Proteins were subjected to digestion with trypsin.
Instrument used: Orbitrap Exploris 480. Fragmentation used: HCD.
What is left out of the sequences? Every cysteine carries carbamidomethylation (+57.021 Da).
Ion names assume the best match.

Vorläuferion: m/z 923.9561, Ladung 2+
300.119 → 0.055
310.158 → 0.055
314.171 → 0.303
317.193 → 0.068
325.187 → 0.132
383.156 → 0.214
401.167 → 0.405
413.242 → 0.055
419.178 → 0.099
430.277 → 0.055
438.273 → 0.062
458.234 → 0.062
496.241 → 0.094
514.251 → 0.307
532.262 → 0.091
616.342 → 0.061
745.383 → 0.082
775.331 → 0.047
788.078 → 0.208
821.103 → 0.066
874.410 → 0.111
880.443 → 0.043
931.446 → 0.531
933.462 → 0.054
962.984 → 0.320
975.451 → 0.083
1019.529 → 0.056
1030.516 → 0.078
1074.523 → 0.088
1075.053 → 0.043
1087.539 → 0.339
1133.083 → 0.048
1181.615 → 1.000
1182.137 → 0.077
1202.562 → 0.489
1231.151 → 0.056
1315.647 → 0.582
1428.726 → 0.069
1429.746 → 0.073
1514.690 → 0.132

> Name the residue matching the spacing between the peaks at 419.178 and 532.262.
It works out to 113.084, which fits leucine or isoleucine (L/I) (residue mass 113.084).

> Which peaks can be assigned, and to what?
b3-18	300.119
int(AIQ[Deamidated])	314.171
b4-18	401.167
b4	419.178
b5-18	514.251
b5	532.262
y6	616.342
y7	745.383
y9	931.446
y10	1030.516
y11	1087.539
y12	1202.562
y13	1315.647
y14	1428.726

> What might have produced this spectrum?
DTTTIIDGVGEEAAIQ[Deamidated]GR
Confidence: 90%

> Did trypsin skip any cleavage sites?
The peptide contains none.

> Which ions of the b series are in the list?
b4 and b5.